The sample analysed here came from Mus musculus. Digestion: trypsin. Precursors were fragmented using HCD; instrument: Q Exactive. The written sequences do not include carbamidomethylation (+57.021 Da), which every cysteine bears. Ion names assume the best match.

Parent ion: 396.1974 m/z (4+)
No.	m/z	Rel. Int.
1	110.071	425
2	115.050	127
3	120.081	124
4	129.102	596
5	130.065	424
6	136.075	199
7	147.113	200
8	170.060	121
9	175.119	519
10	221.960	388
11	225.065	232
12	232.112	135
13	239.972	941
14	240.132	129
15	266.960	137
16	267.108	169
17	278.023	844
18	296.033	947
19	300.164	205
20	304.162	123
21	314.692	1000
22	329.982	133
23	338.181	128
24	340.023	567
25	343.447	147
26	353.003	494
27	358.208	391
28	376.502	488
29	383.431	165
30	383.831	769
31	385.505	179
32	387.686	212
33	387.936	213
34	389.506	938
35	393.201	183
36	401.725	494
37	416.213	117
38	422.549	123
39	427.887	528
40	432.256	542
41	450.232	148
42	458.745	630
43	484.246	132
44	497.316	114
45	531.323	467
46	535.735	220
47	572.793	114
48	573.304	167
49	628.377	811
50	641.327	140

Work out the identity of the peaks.
Imm-H (110.071), y1 (175.119), y2 (304.162), y5^2 (314.692), y6^2 (358.208), y7^2 (401.725), y11^3 (427.887), y3 (432.256), y8-NH3^2 (450.232), y8^2 (458.745), y4 (531.323), y5 (628.377), y11^2 (641.327)

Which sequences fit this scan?
NWHEVNSSPVKER
Probability: 90%
Alternative assignments: none found